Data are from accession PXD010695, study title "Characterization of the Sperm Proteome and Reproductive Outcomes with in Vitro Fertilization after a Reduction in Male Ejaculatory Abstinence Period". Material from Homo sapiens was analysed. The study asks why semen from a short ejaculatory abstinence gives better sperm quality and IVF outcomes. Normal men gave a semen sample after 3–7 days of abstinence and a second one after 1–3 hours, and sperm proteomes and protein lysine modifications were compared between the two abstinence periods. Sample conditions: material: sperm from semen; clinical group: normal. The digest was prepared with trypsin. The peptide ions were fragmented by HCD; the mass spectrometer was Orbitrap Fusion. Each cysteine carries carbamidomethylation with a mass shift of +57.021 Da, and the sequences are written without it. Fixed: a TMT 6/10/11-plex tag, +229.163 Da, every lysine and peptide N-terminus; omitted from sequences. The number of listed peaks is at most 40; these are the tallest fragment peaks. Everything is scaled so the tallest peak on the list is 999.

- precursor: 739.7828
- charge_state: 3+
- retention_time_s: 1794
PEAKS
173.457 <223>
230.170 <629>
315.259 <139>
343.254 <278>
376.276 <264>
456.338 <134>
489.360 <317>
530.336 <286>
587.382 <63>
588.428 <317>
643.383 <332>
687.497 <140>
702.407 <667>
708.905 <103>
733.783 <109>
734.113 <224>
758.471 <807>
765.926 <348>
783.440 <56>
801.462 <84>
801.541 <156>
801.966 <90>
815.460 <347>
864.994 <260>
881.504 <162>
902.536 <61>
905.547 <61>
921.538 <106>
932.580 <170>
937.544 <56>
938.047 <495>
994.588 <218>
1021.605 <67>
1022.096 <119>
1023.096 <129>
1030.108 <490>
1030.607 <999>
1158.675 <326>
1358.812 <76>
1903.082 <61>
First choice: ILMDKPEMNVVLK
Match confidence: near certain
PTMs: only the fixed ones | Molecular formula: C92[13C]12H180N19[15N]3O25S2 | Theoretical neutral mass: 2216.3245 Da | Bond coverage: 11 of 12 | Residues the ladder does not order: P6-E7
Peaks accounted for:
376.276 y1
489.360 y2
588.428 y3
687.497 y4
801.541 y5
932.580 y6
1158.675 y8
758.471 y9(2+)
881.504 y11(2+)
938.047 y12(2+)
343.254 b1
456.338 b2
587.382 b3
702.407 b4
530.336 b5(2+)
643.383 b7(2+)
708.905 b8(2+)
765.926 b9(2+)
815.460 b10(2+)
864.994 b11(2+)
921.538 b12(2+)
315.259 a1
733.783 precursor-H2O(3+)
734.113 precursor-NH3(3+)
230.170 cleaved tag